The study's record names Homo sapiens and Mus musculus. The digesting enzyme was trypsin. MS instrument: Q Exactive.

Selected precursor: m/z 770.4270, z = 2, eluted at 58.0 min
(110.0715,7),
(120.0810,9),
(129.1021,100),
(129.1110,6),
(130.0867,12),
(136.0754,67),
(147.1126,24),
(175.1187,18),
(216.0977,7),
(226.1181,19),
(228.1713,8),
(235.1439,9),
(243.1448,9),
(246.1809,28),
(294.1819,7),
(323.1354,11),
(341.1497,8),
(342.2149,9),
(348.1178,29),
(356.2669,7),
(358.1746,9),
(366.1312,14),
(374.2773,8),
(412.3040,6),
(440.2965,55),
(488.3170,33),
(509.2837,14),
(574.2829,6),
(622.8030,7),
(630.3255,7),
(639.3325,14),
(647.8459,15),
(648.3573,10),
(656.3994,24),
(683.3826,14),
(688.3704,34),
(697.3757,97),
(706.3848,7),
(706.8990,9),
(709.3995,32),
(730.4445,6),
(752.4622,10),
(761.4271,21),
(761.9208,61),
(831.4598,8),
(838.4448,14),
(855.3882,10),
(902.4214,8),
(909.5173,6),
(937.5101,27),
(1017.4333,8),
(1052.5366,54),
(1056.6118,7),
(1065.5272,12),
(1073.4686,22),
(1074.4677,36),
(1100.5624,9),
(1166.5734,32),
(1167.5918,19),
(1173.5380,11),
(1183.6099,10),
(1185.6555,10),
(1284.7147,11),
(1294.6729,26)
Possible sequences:
1) RLGLPGDEVDNKVK, probability 99%
Molecular formula: C66H114N20O22; Backbone bonds with an ion: 8 of 13; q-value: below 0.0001; Protein match: DNA-dependent protein kinase catalytic subunit (PRKDC, P78527); Position in protein: 2704-2717; Residues whose order the peaks leave open: R1-L4, P5-D7
Fragment annotation: y1+ +K at 147.1126, y2+ +V at 246.1809, y3+ +K at 374.2773, y4+ +N at 488.3170, y7+ +EVD at 831.4598, y10+ +PGD at 1100.5624, b4+ at 440.2965, b7+ +PGD at 709.3995, b8+ +E at 838.4448, b9+ +V at 937.5101, b10+ +D at 1052.5366, b11+ +N at 1166.5734, b12+ +K at 1294.6729, b12++ at 647.8459, b13++ +V at 697.3757, y1-H2O+ at 129.1021, y1-NH3+ at 130.0867, y2-H2O+ at 228.1713, y3-H2O+ at 356.2669, y13-H2O++ at 683.3826, b12-NH3++ at 639.3325, b13-H2O++ at 688.3704, a1+ at 129.1110, a4+ at 412.3040, a9+ at 909.5173, parent-H2O++ at 761.4271, parent-NH3++ at 761.9208, internal NK at 243.1448, internal NKV at 342.2149, internal DNK at 358.1746